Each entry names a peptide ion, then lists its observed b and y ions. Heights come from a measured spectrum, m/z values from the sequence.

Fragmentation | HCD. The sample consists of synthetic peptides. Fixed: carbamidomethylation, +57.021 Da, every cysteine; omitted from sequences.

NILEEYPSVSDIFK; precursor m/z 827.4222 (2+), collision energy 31
147.113 70 y1
228.134 340 b2
294.181 50 y2
341.218 160 b3
407.265 40 y3
470.261 80 b4
522.292 30 y4
599.304 130 b5
609.324 130 y5
762.367 40 b6
795.425 90 y7
892.477 999 y8
1055.541 360 y9
1184.583 260 y10
1313.626 250 y11
1426.710 260 y12

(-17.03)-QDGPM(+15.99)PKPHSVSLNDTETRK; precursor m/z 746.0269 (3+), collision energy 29
147.113 280 y1
381.140 320 b4
404.262 220 y3
494.221 500 b9²⁺
528.176 200 b5
532.273 180 y9²⁺
533.304 160 y4
537.737 769 b10²⁺
587.271 210 b11²⁺
630.788 480 b12²⁺
634.352 460 y5
742.379 300 y13²⁺
744.351 260 b14²⁺
749.379 370 y6
854.952 480 y15²⁺
863.422 789 y7
976.506 480 y8
987.435 110 b9
1063.538 999 y9
1162.606 250 y10
1249.638 260 y11

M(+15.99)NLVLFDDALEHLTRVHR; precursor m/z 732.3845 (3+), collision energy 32
175.119 160 y1
262.086 430 b2
312.178 10 y2
375.170 470 b3
459.773 60 y7²⁺
474.238 110 b4
587.322 10 b5
616.355 250 y10²⁺
673.868 180 y11²⁺
731.381 160 y12²⁺
804.916 460 y13²⁺
861.458 999 y14²⁺
910.992 619 y15²⁺
967.534 200 y16²⁺
1024.555 50 y17²⁺

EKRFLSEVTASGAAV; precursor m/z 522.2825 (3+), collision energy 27
118.086 579 y1
189.123 430 y2
260.160 10 y3
495.274 20 b8²⁺
545.798 50 b9²⁺
581.317 110 b10²⁺
624.833 120 b11²⁺
653.344 639 b12²⁺
654.351 80 y13²⁺
675.367 160 y8
688.862 999 b13²⁺
724.381 539 b14²⁺
890.473 20 b7
989.541 40 b8
1161.626 20 b10

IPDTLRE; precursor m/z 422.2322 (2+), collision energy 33
211.144 20 b2
304.162 40 y2
365.690 799 y6²⁺
417.246 60 y3
518.293 559 y4
633.320 999 y5
730.373 809 y6

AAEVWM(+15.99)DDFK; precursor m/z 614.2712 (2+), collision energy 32
143.081 919 b2
147.113 100 y1
272.124 779 b3
294.181 370 y2
371.193 80 b4
409.208 140 y3
429.179 160 y6²⁺
478.713 50 y7²⁺
524.235 250 y4
557.272 30 b5
671.271 440 y5
857.350 999 y6
956.418 390 y7
1085.461 220 y8
1156.498 30 y9

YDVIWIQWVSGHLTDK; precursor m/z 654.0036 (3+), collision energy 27
147.113 116 y1
279.098 465 b2
363.187 93 y3
378.166 453 b3
491.250 105 b4
585.799 151 y10²⁺
642.341 360 y11²⁺
670.352 128 y6
677.329 128 b5
735.380 999 y12²⁺
757.384 244 y7
791.922 674 y13²⁺
841.457 302 y14²⁺
856.452 244 y8
898.970 314 y15²⁺
907.449 105 b15²⁺
1042.532 244 y9
1170.590 209 y10
1283.674 93 y11

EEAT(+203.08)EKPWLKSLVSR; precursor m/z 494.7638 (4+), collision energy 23
175.119 20 y1
259.092 320 b2
262.151 30 y2
281.171 50 y5²⁺
330.130 40 b3
345.219 260 y6²⁺
361.219 290 y3
401.761 40 y7²⁺
448.266 50 y11³⁺
474.303 210 y4
543.327 569 y9²⁺
561.336 999 y5
573.321 100 y13³⁺
607.374 490 y10²⁺
671.896 430 y11²⁺
689.430 240 y6

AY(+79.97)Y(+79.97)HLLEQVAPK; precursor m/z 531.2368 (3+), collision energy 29
147.113 310 y1
244.166 999 y2
315.074 60 b2
315.203 230 y3
348.085 260 b4²⁺
404.627 270 b5²⁺
414.271 70 y4
461.169 170 b6²⁺
525.690 190 b7²⁺
542.330 160 y5
558.104 50 b3
589.720 549 b8²⁺
639.318 140 y10²⁺
671.372 410 y6
695.163 470 b4
760.833 290 y11²⁺
784.456 330 y7
808.247 200 b5
921.331 140 b6
1050.373 140 b7
1178.432 130 b8

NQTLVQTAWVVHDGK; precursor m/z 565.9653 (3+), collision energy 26
147.113 51 y1
204.134 179 y2
243.109 589 b2
319.161 154 y3
327.682 51 y6²⁺
344.156 26 b3
420.722 230 y7²⁺
456.220 230 y4
457.241 128 b4
506.764 179 y9²⁺
555.289 794 y5
570.793 359 y10²⁺
620.328 615 y11²⁺
654.357 435 y6
676.870 435 y12²⁺
727.394 999 y13²⁺
840.436 768 y7
911.473 205 y8
1012.521 307 y9
1140.580 102 y10
1141.600 77 b10
1239.648 51 y11

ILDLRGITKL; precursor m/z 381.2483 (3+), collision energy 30
132.102 220 y1
227.175 120 b2
260.197 370 y2
342.202 30 b3
344.229 230 y6²⁺
361.245 100 y3
400.771 729 y7²⁺
458.285 999 y8²⁺
505.821 100 b9²⁺
514.827 779 y9²⁺
531.350 30 y5
668.409 330 b6
687.451 130 y6
800.535 40 y7
915.562 170 y8

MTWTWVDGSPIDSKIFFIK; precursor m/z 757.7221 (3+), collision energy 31
147.113 400 y1
233.095 470 b2
260.197 260 y2
407.265 180 y3
419.175 100 b3
441.776 50 y7²⁺
520.222 180 b4
554.334 310 y4
604.358 979 y10²⁺
647.874 140 y11²⁺
667.418 220 y5
676.385 340 y12²⁺
733.898 699 y13²⁺
783.432 919 y14²⁺
795.513 50 y6
876.472 549 y15²⁺
882.545 280 y7
926.996 470 y16²⁺
997.572 440 y8
1020.035 110 y17²⁺
1070.559 50 y18²⁺
1110.656 100 y9
1207.708 999 y10
1294.741 100 y11
1351.762 210 y12
1466.789 450 y13
1565.857 100 y14